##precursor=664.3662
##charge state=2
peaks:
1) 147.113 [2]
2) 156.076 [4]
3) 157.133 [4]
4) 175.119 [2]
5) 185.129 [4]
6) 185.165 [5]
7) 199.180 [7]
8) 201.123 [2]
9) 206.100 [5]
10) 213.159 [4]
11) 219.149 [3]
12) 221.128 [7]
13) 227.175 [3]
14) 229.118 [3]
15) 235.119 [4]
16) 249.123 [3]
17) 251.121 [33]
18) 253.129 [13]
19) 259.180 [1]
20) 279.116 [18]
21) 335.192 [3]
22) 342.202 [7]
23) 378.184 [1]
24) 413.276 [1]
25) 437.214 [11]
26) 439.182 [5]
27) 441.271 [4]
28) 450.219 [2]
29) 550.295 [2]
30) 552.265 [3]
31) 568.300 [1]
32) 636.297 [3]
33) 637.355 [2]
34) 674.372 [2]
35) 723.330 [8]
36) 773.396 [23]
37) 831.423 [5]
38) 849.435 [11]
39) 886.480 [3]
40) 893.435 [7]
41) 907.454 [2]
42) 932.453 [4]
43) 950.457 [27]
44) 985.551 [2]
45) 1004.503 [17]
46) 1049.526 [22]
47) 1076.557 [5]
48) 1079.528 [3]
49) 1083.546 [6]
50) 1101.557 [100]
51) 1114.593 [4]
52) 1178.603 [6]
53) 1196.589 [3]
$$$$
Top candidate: LLPPEDILPSPH
Conf.: secure
Modifications: none | Share of listed intensity explained: 43% | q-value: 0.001 | Neutral mass: 1326.718 Da | Termini: one end was not made by the enzyme | Residues whose order the peaks leave open: E5-I7, P9-S10
What each peak is:
ion	m/z
y1	156.076
a2	199.180
b2	227.175
y2-H2O	235.119
y2	253.129
internal DIL	342.202
y4	437.214
internal PPED	439.182
y5	550.295
internal PPEDI	552.265
internal PEDIL	568.300
y8	907.454
y9	1004.503
y10-H2O	1083.546
y10	1101.557

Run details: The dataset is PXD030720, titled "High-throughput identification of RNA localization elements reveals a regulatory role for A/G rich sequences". organism=Mus musculus. Sample details: material: RNA pull-down eluate from differentiated neuronal cell lysate; extract: desthiobiotinylated RNA affinity purification. Proteins were cut into peptides with trypsin. MS used: Q Exactive HF. Fragments with a clear isotope pattern were recalculated as singly charged ions.